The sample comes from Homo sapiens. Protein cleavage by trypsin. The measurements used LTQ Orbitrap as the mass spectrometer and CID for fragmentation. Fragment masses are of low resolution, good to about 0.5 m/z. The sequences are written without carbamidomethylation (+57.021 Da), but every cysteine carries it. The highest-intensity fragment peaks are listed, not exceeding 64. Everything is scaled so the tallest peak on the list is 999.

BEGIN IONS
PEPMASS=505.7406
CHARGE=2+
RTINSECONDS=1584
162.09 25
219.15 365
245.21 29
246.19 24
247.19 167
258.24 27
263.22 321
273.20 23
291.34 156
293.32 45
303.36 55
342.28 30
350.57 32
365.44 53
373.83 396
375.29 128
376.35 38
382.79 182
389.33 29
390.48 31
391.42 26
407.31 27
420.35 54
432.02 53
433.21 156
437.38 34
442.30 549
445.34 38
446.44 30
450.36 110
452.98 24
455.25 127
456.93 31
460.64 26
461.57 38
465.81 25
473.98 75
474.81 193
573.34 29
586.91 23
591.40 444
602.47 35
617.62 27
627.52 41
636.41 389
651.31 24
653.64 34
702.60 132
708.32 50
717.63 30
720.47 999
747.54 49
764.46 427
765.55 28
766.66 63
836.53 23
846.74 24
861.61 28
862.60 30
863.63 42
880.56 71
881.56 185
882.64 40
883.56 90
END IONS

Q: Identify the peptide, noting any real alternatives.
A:
1. FVQWM(+15.99)QR | 90%

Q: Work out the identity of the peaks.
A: 219.15 = a2, 247.19 = b2, 303.36 = y2, 375.29 = b3, 376.35 = b3 13C, 382.79 = y5++, 433.21 = y3-NH3, 450.36 = y3, 636.41 = y4, 708.32 = b5, 764.46 = y5, 765.55 = y5 13C, 836.53 = b6

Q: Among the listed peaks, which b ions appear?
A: b2, b3, b5 and b6.